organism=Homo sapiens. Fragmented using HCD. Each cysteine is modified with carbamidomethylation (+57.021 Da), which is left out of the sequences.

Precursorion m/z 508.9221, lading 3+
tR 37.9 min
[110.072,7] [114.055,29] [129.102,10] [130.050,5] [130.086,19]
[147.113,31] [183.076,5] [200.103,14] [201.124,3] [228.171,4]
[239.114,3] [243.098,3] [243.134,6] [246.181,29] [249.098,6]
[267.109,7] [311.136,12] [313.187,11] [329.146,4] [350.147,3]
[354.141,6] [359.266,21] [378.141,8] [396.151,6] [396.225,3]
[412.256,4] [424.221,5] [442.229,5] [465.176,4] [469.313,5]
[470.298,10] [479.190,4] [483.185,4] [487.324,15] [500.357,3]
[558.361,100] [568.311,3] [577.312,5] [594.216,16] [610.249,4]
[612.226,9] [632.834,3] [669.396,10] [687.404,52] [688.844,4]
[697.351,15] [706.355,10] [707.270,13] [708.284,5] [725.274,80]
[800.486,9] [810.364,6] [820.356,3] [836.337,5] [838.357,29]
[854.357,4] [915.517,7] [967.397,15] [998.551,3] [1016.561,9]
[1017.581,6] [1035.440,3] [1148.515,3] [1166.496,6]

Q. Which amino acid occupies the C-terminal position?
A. K, lysine.

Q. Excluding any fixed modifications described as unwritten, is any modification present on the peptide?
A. Yes, this peptide carries acetylation on the N-terminus.

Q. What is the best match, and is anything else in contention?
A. [+42.0106]-AEEHTDLEAQIVK 0.99

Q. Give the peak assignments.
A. y5+ 558.361, b6+ 725.274, y6+ 687.404, y1+ 147.113, b1+ 114.055, y2+ 246.181, b7+ 838.357, y3+ 359.266, y1-NH3+ 130.086, y4+ 487.324, y12-H2O++ 697.351, b8+ 967.397, internal AQ 200.103, b6-H2O+ 707.270, internal EAQ-H2O 311.136, internal AQI 313.187, y12++ 706.355, y1-H2O+ 129.102, y4-NH3+ 470.298, y6-H2O+ 669.396, y7+ 800.486, y9+ 1016.561, internal EEH-H2O 378.141, immonium H 110.072, y8+ 915.517, internal EH 267.109, b10+ 1166.496, internal LE 243.134, internal EH-H2O 249.098, a7+ 810.364, internal EEH 396.151, internal HTD 354.141, y4-H2O+ 469.313, y10++ 577.312, internal LEAQ 442.229, internal EHTD 483.185, b5+ 610.249, internal AQIV 412.256, y2-H2O+ 228.171, internal EAQ 329.146, y11-H2O++ 632.834, y10-H2O++ 568.311, y9-H2O+ 998.551, b2+ 243.098, internal HT 239.114

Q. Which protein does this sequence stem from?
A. Caveolin-3 (CAV3, P56539), residues 3 to 15.